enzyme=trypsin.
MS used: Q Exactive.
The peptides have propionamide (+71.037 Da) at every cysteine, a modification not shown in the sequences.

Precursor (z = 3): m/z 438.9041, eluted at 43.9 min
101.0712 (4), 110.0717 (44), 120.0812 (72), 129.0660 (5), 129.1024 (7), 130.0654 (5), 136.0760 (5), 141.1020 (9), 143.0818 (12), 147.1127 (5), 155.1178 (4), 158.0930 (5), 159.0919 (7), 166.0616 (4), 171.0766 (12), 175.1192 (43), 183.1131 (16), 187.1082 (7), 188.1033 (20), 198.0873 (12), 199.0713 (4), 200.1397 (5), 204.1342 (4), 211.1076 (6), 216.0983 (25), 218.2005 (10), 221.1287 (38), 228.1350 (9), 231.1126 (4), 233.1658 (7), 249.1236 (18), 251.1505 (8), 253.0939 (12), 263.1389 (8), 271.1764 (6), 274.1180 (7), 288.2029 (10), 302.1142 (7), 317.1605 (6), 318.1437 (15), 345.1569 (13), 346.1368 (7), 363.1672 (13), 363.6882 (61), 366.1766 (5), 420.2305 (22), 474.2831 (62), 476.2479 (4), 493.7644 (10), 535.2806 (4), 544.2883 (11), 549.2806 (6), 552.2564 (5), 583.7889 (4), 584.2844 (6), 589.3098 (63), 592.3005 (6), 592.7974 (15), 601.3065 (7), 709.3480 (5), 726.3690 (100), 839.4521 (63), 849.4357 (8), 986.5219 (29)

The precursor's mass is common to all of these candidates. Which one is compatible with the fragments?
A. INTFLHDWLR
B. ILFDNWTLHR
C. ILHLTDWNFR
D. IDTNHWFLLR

Option A. Matches (b and y ions) = 14 for A, 2 for B, 2 for C and 3 for D.

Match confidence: 0.99
Assignments: y5 726.37 | immonium F 120.08 | y4 589.31 | y6 839.45 | y3 474.28 | y5++ 363.69 | immonium H 110.07 | y1 175.12 | TF-CO internal 221.13 | y7 986.52 | NT internal 216.10 | y6++ 420.23 | NT-CO internal 188.10 | TF internal 249.12 | y9-NH3++ 592.80 | NTF internal 363.17 | NTF-H2O internal 345.16 | NT-H2O internal 198.09 | HD internal 253.09 | y8++ 544.29 | y2 288.20 | y7++ 493.76 | b2 228.14 | LH internal 251.15 | DW internal 302.11 | y9++ 601.31 | DW-CO internal 274.12 | immonium W 159.09 | b2-NH3 211.11 | y2-NH3 271.18 | y9-H2O++ 592.30 | y1-NH3 158.09 | y5-NH3 709.35 | LHDW internal 552.26 | a2 200.14 | LHD internal 366.18 | TF-H2O internal 231.11 | b4 476.25 | y8-H2O++ 535.28